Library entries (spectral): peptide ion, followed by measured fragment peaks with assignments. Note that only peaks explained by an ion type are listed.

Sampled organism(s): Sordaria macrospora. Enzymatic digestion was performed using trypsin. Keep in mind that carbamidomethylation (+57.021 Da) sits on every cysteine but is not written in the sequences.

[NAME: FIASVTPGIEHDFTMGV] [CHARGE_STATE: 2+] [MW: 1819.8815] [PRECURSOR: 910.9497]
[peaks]
159.077 = 4 [int(AS)]
175.107 = 5 [y2+]
201.123 = 6 [int(VT)]
233.164 = 100 [a2+]
240.135 = 16 [int(ASV-H2O)]
249.123 = 3 [int(FT)]
258.145 = 3 [int(ASV)]
261.160 = 73 [b2+]
288.156 = 4 [int(SVT)]
306.148 = 7 [y3+]
332.196 = 25 [b3+]
359.193 = 13 [int(ASVT)]
397.209 = 3 [int(PGIE)]
401.218 = 28 [b4-H2O+]
419.229 = 9 [b4+]
500.288 = 14 [b5-H2O+]
534.265 = 9 [int(PGIEH)]
601.338 = 4 [b6-H2O+]
619.346 = 4 [b6+]
649.294 = 20 [int(PGIEHD)]
806.351 = 22 [y7+]
935.389 = 8 [y8+]
1105.492 = 7 [y10+]
1106.495 = 9 [y10+ iso1]
1184.538 = 8 [y11-H2O+]
1185.541 = 10 [y11-H2O+ iso1]
1202.553 = 83 [y11+]
1285.587 = 7 [y12-H2O+]
1303.602 = 35 [y12+]
Confidence: 0.99

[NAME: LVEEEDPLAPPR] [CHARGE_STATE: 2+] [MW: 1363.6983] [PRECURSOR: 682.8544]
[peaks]
102.056 = 5 [imm(E)]
157.133 = 16 [int(LA-CO)]
175.119 = 13 [y1+]
183.149 = 2 [int(PL-CO)]
185.129 = 12 [int(LA)]
185.165 = 56 [a2+]
201.123 = 4 [int(VE-CO)]
211.144 = 2 [int(PL)]
213.160 = 27 [b2+]
229.118 = 7 [int(VE)]
231.098 = 3 [int(EE-CO)]
241.082 = 8 [int(EE-H2O)]
245.077 = 4 [int(ED)]
259.091 = 8 [int(EE)]
272.171 = 4 [y2+]
282.180 = 4 [int(PLA)]
342.202 = 7 [b3+]
351.212 = 4 [y3-H2O+]
352.198 = 5 [y3-NH3+]
358.160 = 3 [int(VEE)]
369.224 = 75 [y3+]
440.260 = 14 [y4+]
471.241 = 4 [b4+]
503.161 = 4 [int(EEED)]
553.345 = 3 [y5+]
650.398 = 100 [y6+]
715.312 = 3 [b6+]
765.427 = 16 [y7+]
894.469 = 18 [y8+]
996.486 = 4 [b9+]
1005.505 = 2 [y9-H2O+]
1023.506 = 23 [y9+]
1134.537 = 7 [y10-H2O+]
1152.557 = 49 [y10+]
1251.609 = 2 [y11+]
Confidence: 0.99

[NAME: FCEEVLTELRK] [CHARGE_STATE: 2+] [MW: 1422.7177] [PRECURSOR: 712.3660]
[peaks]
102.054 = 2 [imm(E)]
120.081 = 47 [imm(F)]
129.102 = 9 [y1-H2O+]
130.086 = 4 [y1-NH3+]
133.043 = 3 [imm(C(cam))]
147.113 = 8 [y1+]
259.092 = 5 [int(EE)]
262.086 = 2 [int(CE-CO)]
280.111 = 13 [a2+]
290.081 = 10 [int(CE)]
303.213 = 4 [y2+]
308.106 = 50 [b2+]
358.161 = 6 [int(EEV)]
416.297 = 21 [y3+]
419.123 = 17 [int(CEE)]
437.148 = 21 [b3+]
518.192 = 10 [int(CEEV)]
538.197 = 4 [a4+]
545.340 = 14 [y4+]
548.183 = 2 [b4-H2O+]
566.193 = 19 [b4+]
628.383 = 2 [y5-H2O+]
637.261 = 6 [a5+]
638.833 = 10 [y10++]
646.388 = 45 [y5+]
665.257 = 7 [b5+]
741.461 = 3 [y6-H2O+]
759.473 = 79 [y6+]
858.542 = 50 [y7+]
969.572 = 4 [y8-H2O+]
987.587 = 45 [y8+]
1098.604 = 9 [y9-H2O+]
1099.593 = 3 [y9-NH3+]
1116.631 = 100 [y9+]
1276.652 = 8 [y10+]
1277.618 = 3 [b10+]
Confidence: 0.99

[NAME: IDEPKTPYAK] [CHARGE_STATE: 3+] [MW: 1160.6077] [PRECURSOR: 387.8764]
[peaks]
84.045 = 4 [imm(E-H2O)]
84.081 = 15 [imm(K-NH3)]
86.097 = 100 [imm(L/I)]
102.055 = 2 [imm(E)]
129.102 = 34 [y1-H2O+]
130.086 = 11 [y1-NH3+]
136.076 = 7 [imm(Y)]
147.113 = 15 [y1+]
200.139 = 2 [y2-H2O+]
201.123 = 9 [a2+]
209.092 = 2 [int(EP-H2O)]
217.082 = 18 [int(DE-CO)]
218.149 = 10 [y2+]
226.155 = 18 [int(PK)]
227.102 = 1 [int(EP)]
229.118 = 8 [b2+]
233.129 = 3 [int(PY-CO)]
245.076 = 8 [int(DE)]
261.122 = 3 [int(PY)]
327.203 = 3 [int(PKT)]
332.159 = 4 [int(PYA)]
381.212 = 5 [y3+]
460.256 = 1 [y4-H2O+]
478.265 = 27 [y4+]
561.304 = 7 [y5-H2O+]
579.313 = 19 [y5+]
658.354 = 3 [int(PKTPYA)]
707.405 = 8 [y6+]
786.452 = 12 [y7-H2O+]
804.458 = 58 [y7+]
1030.521 = 3 [y9-H2O+]
1048.527 = 15 [y9+]
Confidence: 0.99